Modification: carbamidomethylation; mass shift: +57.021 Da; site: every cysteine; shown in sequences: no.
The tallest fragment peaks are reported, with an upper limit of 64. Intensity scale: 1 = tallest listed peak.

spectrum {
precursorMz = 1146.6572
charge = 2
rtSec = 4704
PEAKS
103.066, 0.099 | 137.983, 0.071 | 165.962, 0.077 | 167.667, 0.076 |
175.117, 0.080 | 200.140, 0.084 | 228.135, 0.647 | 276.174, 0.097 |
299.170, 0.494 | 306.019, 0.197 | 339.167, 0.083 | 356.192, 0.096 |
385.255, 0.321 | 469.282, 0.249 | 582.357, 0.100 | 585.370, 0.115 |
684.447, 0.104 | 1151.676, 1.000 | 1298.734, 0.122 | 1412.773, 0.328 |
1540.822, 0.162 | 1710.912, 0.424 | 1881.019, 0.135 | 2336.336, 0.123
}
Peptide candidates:
  NLAIGIGIQNFPEGLAVSLPLR (0.99)
Chemical formula: C105H174N28O29; Monoisotopic mass: 2291.3002 Da; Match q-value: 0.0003; Source protein: Zinc transporter ZIP11 (SLC39A11, Q8N1S5); Position in protein: 232-253; Species: Homo sapiens; Measured neutral mass: 2291.300 Da
Annotation: 175.117 [y1] | 200.140 [a2] | 228.135 [b2] | 299.170 [b3] | 356.192 [internal IQN] | 385.255 [y3] | 469.282 [b5] | 582.357 [b6] | 585.370 [y5] | 684.447 [y6] | 1151.676 [y11] | 1298.734 [y12] | 1412.773 [y13] | 1540.822 [y14]

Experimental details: The sample analysed here came from Homo sapiens. The protein sample was treated with trypsin for digestion. MS/MS acquired on Q Exactive HF.